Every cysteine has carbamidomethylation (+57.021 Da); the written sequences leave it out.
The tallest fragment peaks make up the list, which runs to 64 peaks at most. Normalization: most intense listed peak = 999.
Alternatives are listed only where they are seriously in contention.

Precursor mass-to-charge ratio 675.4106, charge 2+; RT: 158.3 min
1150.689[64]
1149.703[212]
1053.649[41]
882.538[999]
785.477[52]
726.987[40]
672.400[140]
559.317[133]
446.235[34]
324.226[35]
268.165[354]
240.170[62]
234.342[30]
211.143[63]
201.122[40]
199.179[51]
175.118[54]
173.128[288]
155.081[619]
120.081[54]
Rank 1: SIPGLPLLLAAER
P(correct): 99%
Mods: none
Elemental formula: C62H108N16O17
Share of listed intensity explained: 90%
Bonds covered: 7 of 12
Protein: Tripartite motif-containing protein 46 (Trim46, Q7TNM2)
Order taken from the database: S1-I2, P3-L5, A10-E12
Assigned peaks:
155.08	internal PG
173.13	a2
175.12	y1
201.12	b2
211.14	internal IP
268.17	internal IPG
324.23	internal LPL
446.24	y4
559.32	y5
672.40	y6
785.48	y7
882.54	y8
1149.70	y11

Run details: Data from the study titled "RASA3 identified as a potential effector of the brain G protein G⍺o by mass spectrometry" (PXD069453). Source species: Mus musculus. Digestion: trypsin. Which instrument? Q Exactive Plus.